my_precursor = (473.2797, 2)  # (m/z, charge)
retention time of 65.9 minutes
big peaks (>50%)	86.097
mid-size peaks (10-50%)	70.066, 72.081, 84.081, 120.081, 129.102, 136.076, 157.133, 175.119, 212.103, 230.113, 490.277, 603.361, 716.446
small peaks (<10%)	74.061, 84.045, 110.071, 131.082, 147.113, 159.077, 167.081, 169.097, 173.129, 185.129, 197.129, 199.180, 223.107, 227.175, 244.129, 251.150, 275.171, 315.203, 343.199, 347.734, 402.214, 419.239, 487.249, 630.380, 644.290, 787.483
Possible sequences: {"ASAILAPFR": "secure"}
Modifications: none | Explained intensity: 70% | Neutral mass: 944.545 Da | Order taken from the database: A1-S2, P7-F8
Assigned peaks: 70.066: imm P | 86.097: imm L/I | 120.081: imm F | 131.082: a(2) | 157.133: int. AI-CO | 159.077: b(2) | 169.097: int. AP | 175.119: y(1) | 185.129: int. AI | 199.180: int. IL-CO | 212.103: b(3)-H2O | 227.175: int. IL | 230.113: b(3) | 315.203: a(4) | 343.199: b(4) | 402.214: y(3)-NH3 | 419.239: y(3) | 490.277: y(4) | 603.361: y(5) | 716.446: y(6) | 787.483: y(7)

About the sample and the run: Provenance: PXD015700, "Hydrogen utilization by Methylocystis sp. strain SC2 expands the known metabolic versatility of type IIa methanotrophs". The biological source of the sample is Methylocystis hydrogenophila. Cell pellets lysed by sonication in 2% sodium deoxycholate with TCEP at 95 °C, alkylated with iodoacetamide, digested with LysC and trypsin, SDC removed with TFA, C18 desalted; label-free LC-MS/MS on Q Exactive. Sample conditions: strain: SC2; material: cells. The proteins underwent trypsin digestion. The mass spectrometer was Q Exactive.